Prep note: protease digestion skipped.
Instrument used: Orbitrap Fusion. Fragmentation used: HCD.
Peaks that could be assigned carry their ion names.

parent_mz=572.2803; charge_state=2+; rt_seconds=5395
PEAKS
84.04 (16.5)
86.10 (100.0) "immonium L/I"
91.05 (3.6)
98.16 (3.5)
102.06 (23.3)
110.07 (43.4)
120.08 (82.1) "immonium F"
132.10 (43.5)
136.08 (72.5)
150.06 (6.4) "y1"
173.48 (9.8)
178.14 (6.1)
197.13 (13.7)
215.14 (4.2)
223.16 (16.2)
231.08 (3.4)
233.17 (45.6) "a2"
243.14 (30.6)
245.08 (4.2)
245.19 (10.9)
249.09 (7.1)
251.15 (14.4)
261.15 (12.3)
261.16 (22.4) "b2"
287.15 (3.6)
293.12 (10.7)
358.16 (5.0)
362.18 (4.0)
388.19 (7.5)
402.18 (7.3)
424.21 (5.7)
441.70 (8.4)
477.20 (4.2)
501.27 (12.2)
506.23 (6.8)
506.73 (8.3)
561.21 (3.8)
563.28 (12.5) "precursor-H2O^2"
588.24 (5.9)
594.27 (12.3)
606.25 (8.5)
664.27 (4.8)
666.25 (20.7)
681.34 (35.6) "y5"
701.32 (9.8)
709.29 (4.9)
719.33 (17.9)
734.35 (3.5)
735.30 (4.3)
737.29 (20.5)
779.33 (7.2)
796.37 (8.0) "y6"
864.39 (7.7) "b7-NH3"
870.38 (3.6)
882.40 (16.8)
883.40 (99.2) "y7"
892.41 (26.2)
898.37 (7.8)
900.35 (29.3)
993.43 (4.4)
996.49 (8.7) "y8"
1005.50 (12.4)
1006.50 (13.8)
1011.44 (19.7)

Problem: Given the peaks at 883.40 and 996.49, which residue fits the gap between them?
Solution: Between the peaks lies a gap of 113.09, matching leucine or isoleucine (L/I), for which the residue mass is 113.08.

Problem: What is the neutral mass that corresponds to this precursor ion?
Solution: 1142.546 Da, which is the difference m/z − 1.00728 multiplied by 2.

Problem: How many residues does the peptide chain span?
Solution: The peptide is 9 residues long.

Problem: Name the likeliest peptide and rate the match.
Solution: FLSDFRDLM [99%]
Likely interfering peptide: M(+15.99)TIDELYEL, 2+, precursor 571.77. Ions: y1 132.10, b2 249.09, y2 261.15, b3 362.18, y3 424.21, b4 477.20, b5 606.25, b6 719.33, b7 882.40, b8 1011.44